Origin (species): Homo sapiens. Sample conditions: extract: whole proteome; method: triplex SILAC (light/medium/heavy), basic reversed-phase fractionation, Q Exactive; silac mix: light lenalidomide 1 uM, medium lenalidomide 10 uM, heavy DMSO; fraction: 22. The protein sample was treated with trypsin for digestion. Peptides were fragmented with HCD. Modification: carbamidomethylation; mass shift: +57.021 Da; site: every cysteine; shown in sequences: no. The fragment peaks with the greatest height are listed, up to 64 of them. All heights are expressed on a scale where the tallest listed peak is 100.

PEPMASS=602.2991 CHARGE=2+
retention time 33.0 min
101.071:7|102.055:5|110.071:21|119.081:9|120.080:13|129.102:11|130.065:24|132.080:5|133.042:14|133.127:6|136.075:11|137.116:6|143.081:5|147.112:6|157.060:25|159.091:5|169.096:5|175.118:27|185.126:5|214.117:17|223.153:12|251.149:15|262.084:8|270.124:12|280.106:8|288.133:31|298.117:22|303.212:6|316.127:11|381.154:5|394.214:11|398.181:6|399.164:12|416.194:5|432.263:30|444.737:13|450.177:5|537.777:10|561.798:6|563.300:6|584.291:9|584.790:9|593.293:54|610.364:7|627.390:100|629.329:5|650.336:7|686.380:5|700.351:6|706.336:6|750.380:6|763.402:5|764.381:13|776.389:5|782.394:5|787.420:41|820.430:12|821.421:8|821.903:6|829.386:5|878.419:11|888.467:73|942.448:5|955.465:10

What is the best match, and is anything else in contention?
EWTCPNLKR - 0.99

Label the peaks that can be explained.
{"175.12": "y1", "303.21": "y2", "627.39": "y5", "787.42": "y6", "394.21": "y6^2", "888.47": "y7", "444.74": "y7^2", "537.78": "y8^2", "316.13": "b2", "610.36": "y5-NH3", "298.12": "b2-H2O", "399.16": "b3-H2O", "102.06": "a1", "288.13": "a2", "593.29": "prec-H2O^2", "262.08": "internal TC", "133.04": "imm C(cam)", "159.09": "imm W"}

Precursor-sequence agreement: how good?
theoretical_mz=602.3006; error=-2.5 ppm.